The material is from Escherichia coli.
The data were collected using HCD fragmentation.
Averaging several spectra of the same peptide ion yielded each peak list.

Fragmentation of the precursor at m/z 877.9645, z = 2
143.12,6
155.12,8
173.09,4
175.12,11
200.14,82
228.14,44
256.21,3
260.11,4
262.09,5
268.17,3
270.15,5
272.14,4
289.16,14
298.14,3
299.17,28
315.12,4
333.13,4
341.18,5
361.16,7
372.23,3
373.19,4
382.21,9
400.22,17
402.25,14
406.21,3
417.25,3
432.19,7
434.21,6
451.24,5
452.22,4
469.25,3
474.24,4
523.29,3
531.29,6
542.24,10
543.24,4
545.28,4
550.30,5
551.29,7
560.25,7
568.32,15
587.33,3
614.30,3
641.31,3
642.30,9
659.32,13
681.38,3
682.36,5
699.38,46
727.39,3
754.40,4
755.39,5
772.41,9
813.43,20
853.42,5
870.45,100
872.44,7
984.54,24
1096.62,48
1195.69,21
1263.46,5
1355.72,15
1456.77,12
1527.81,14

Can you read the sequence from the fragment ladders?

The 2+ precursor at m/z 877.9645 corresponds to a neutral mass of 1753.914 Da.

y ladder, starting at 19.018 for water plus a proton, read from the C-terminus:
y1 175.12: +156.10 = R
y2 289.16: +114.04 = N
y3 402.25: +113.09 = L/I
y4 531.29: +129.04 = E
y6 699.38: +168.09 = perhaps A + P (order unknown)
y7 813.43: +114.05 = N
y8 870.45: +57.02 = G
y10 1096.62: +226.17 = possibly L/I + L/I
y11 1195.69: +99.07 = V
y(n) 1355.72: +160.03 = perhaps C + G (order unknown)
y(n) 1456.77: +101.05 = T
y(n) 1527.81: +71.04 = A
Delta (MH+ - last y): 227.11 = perhaps L/I + N, or Q + V (order unknown)

Reading the b ions from the N-terminus, with a proton (1.007) as the start:
b2 228.14: +227.13 = perhaps A + R, or L/I + N, or Q + V (order unknown)
b3 299.17: +71.03 = A
b4 400.22: +101.05 = T
b(n) 560.25: +160.03 = perhaps C + G (order unknown)
b(n) 659.32: +99.07 = V
b(n) 772.41: +113.09 = L/I

The complement of y 870.45 lies 113.07 from b 772.41: L/I

Sequence with mass gaps: [227.13 Da]AT[160.03 Da]VLLGN[168.09 Da]ELNR. L stands for leucine or isoleucine, which have the same mass.

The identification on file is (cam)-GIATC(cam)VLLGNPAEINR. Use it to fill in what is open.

Gap 227.13 -> (cam)-GI (227.127)
Gap 160.03 -> C(cam) (160.031)
Gap 168.09 -> PA (168.090)
Total: 1753.915 Da calculated, 1753.914 Da from the precursor.

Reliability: secure, 99%
Fragment assignments: y1 at 175.12 | y2 at 289.16 | y3 at 402.25 | y4 at 531.29 | y6 at 699.38 | y7 at 813.43 | y8 at 870.45 | y10 at 1096.62 | y11 at 1195.69 | y12 at 1355.72 | y13 at 1456.77 | y14 at 1527.81 | b2 at 228.14 | b3 at 299.17 | b4 at 400.22 | b5 at 560.25 | b6 at 659.32 | b7 at 772.41 | y2-NH3 at 272.14 | y6-NH3 at 682.36 | y8-NH3 at 853.42 | b4-H2O at 382.21 | b5-H2O at 542.24 | b6-H2O at 641.31 | b7-H2O at 754.40 | a2 at 200.14 | a4 at 372.23 | int. AT at 173.09 | int. C(cam)V at 260.11 | int. TC(cam) at 262.09 | int. PAE at 298.14 | int. ATC(cam)-H2O at 315.12 | int. ATC(cam) at 333.13 | int. TC(cam)V at 361.16 | int. C(cam)VL at 373.19 | int. ATC(cam)V at 432.19 | int. TC(cam)VL at 474.24 | b5-H2O M+1 at 543.24